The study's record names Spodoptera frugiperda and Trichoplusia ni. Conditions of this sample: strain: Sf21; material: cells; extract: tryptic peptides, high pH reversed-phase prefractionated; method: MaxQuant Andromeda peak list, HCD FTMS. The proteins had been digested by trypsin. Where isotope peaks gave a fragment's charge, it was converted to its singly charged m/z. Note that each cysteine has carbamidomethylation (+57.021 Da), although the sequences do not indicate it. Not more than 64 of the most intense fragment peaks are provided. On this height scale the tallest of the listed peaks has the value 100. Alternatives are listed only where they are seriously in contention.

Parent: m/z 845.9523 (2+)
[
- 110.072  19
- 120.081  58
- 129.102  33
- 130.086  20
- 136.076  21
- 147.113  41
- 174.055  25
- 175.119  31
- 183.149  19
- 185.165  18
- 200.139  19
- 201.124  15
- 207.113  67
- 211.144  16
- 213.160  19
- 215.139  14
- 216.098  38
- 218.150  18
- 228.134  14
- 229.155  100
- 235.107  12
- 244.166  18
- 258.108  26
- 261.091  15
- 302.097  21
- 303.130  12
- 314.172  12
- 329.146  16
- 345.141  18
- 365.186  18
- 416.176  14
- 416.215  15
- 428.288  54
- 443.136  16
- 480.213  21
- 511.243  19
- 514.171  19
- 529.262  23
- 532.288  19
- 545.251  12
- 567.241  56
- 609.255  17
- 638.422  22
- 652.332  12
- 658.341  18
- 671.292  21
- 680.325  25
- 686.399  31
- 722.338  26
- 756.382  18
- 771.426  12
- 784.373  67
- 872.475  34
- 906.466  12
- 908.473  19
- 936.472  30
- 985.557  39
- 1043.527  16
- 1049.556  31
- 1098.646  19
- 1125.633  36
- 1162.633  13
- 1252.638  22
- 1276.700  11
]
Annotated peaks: {"129.102": "y1-H2O", "130.086": "y1-NH3", "147.113": "y1", "200.139": "y2-H2O", "201.124": "b2", "218.150": "y2", "365.186": "y3", "416.215": "y4-CH4SO", "480.213": "y4", "529.262": "b5", "609.255": "y5", "658.341": "y6-CH4SO", "722.338": "y6", "771.426": "y7-CH4SO", "872.475": "y8-CH4SO", "936.472": "y8", "985.557": "y9-CH4SO", "1049.556": "y9", "1098.646": "y10-CH4SO", "1162.633": "y10"}
Proposed sequence: LSQEAILTILEDM(ox)AK (0.99)
Mods: oxidation on M13
Theoretical neutral mass: 1689.8859 Da
Mass error: +2.5 ppm
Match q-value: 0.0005
Residues the ladder does not order: L1-S2, Q3-A5, T8-I9